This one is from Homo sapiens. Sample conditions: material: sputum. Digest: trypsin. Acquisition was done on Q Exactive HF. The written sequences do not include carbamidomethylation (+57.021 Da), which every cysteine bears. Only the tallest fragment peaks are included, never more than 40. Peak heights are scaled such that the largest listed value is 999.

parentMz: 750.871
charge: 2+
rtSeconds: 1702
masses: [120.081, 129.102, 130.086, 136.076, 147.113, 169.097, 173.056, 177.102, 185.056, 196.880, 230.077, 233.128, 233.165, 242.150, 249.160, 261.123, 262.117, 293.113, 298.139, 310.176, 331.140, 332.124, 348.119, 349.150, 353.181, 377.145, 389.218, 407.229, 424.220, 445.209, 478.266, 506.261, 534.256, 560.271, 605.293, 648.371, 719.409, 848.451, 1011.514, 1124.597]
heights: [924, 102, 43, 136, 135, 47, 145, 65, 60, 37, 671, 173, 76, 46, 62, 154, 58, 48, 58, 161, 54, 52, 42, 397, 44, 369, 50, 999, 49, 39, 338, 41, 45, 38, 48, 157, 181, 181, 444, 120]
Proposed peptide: DGGFIYEAGLAPYK 99%
Modifications: none | Molecular formula: C71H101N15O21 | Calculated mass: 1499.7296 Da | Intensity explained: 90% | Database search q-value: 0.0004 | Protein match: Lactotransferrin (LTF, P02788) | Position in protein: 79-92 | Observed mass: 1499.727 Da
Explained peaks:
y3 407.229
immonium F 120.081
b3 230.077
y9 1011.514
a4 349.150
b4 377.145
y4 478.266
y8 848.451
y7 719.409
int(PY-CO) 233.128
y2 310.176
y6 648.371
int(PY) 261.123
b2 173.056
immonium Y 136.076
y1 147.113
y10 1124.597
y1-H2O 129.102
int(GGF) 262.117
y3-H2O 389.218
int(FIY) 424.220
int(YE) 293.113
int(AP) 169.097
int(AGL) 242.150
y1-NH3 130.086
y9 2+ 506.261